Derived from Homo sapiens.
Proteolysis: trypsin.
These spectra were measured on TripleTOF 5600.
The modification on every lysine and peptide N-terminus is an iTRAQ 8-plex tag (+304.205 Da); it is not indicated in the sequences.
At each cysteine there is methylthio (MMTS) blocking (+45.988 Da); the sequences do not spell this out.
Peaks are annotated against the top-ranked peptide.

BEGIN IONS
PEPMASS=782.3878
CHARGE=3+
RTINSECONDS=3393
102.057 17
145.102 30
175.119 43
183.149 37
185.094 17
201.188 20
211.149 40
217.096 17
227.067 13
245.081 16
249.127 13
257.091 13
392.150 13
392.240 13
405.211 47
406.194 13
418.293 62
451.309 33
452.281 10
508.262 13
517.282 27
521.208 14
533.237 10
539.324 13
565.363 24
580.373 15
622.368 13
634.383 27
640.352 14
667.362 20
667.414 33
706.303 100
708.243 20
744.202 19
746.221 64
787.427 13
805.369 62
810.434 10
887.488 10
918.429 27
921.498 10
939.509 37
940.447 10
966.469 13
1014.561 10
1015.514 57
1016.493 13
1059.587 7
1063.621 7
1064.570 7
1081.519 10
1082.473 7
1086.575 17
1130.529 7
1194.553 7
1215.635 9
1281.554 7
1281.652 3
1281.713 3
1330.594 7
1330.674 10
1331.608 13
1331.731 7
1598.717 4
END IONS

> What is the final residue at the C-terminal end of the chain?
Arginine, i.e. R.

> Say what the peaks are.
m/z 706.30: y6
m/z 805.37: y7
m/z 418.29: b1
m/z 1015.51: y9
m/z 405.21: y3
m/z 175.12: y1
m/z 939.51: b6
m/z 634.38: b3-H2O
m/z 565.36: b2
m/z 1086.58: b7
m/z 508.26: y9++
m/z 921.50: b6-H2O
m/z 1215.64: b8
m/z 1130.53: y10

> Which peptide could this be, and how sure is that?
LFSASEFEDPLVGEDTER 99%

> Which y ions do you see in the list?
y1, y3, y6, y7, y9 and y10.

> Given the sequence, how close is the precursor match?
Theoretical m/z = 782.3865, thus error = +1.6 ppm.

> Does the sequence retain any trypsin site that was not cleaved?
The peptide contains none.

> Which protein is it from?
Squalene synthase (FDFT1, P37268), residues 186 to 203.